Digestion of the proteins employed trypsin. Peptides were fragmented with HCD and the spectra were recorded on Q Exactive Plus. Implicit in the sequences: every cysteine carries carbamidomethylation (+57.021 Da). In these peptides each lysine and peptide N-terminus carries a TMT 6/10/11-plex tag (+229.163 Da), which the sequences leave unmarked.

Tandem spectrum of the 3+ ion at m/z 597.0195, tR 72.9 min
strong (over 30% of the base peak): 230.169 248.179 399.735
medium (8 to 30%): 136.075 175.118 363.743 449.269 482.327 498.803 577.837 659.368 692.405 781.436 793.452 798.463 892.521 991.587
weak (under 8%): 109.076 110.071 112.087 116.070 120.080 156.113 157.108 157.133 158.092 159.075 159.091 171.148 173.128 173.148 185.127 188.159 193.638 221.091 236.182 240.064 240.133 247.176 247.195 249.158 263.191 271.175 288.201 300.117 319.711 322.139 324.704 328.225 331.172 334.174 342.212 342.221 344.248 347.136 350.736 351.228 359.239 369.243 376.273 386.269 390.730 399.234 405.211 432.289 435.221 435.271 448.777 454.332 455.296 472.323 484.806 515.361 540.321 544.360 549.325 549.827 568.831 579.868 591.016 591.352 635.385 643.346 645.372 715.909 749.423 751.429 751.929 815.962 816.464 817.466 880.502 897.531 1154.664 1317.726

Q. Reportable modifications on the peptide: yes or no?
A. No, nothing to report.

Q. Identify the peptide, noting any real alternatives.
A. RLPSDVVTGYLALR [0.99]

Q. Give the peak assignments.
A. imm R-17 (112.087), imm Y (136.075), y1-18 (157.108), LA-28 internal (157.133), y1-17 (158.092), TG internal (159.075), y1 (175.118), LA internal (185.127), b1^2 (193.638), GY internal (221.091), whole tag (230.169), y2-17 (271.175), y2 (288.201), PSD internal (300.117), TGY internal (322.139), GYL internal (334.174), y3-17 (342.212), b4^2 (342.221), y3 (359.239), b1 (386.269), b5-18^2 (390.730), b5^2 (399.735), GYLA internal (405.211), TGYL internal (435.221), b6^2 (449.269), y4-17 (455.296), y4 (472.323), b2-17 (482.327), b7^2 (498.803), b8-18^2 (540.321), b8^2 (549.325), b8^2 M+1 (549.827), b9-18^2 (568.831), b9^2 (577.837), parent-18^3 (591.016), parent-18^3 M+1 (591.352), y5 (635.385), b10^2 (659.368), y6 (692.405), b11^2 (715.909), b12^2 (751.429), b12^2 M+1 (751.929), b5-17 (781.436), y7 (793.452), b5 (798.463), b6-17 (880.502), y8 (892.521), b6 (897.531), y9 (991.587), b9 (1154.664), b10 (1317.726)

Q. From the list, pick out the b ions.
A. b1, b4, b5, b6, b7, b8, b9, b10, b11 and b12.

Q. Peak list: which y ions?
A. y1, y2, y3, y4, y5, y6, y7, y8 and y9.

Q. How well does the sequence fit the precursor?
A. A theoretical m/z of 597.0226 puts the error at -5.2 ppm.